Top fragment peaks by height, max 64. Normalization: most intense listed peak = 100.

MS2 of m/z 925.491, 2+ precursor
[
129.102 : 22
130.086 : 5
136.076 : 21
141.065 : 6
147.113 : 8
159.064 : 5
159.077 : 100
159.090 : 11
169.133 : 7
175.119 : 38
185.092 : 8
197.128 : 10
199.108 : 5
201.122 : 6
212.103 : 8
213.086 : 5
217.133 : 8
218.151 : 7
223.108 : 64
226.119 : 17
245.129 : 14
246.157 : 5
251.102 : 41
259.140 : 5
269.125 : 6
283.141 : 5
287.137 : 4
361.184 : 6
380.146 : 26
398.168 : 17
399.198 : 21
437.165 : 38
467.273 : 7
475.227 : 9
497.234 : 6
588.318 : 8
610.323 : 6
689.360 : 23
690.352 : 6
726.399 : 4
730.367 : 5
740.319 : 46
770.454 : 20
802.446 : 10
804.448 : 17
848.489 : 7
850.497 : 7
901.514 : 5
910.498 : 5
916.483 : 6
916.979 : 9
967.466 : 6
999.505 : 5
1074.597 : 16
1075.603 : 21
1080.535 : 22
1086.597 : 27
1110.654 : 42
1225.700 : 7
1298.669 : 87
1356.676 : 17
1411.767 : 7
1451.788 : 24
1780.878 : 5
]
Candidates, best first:
* [+42.0106]-AERPEDLNLPNAVITR [0.90]
Modifications: acetylation on the N-terminus
Elemental formula: C79H132N24O27
Share of listed intensity explained: 27%
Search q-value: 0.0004
Protein's organism: Homo sapiens
Residues the ladder does not order: A1-E2, P4-E5, L7-L9, P10-T15
What each peak is: [(175.119, "y1"), (259.140, "y2-NH3"), (283.141, "PNA internal"), (399.198, "b3"), (475.227, "b8-H2O++"), (726.399, "y13++"), (740.319, "b6"), (770.454, "y7"), (804.448, "y14++"), (916.483, "precursor-H2O++"), (916.979, "precursor-NH3++"), (1080.535, "b9"), (1110.654, "y10"), (1225.700, "y11"), (1451.788, "y13")]

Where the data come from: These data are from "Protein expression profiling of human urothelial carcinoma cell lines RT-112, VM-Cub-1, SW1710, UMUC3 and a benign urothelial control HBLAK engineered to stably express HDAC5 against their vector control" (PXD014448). Taxon: Homo sapiens. Recorded for this sample: strain: HBLAK; material: cultured cells; genotype: empty vector control; health: benign urothelial; medium: CnT-Prime epithelial culture medium. The proteins were cleaved with trypsin. The fragmentation method was HCD, and the measurements were made on Q Exactive.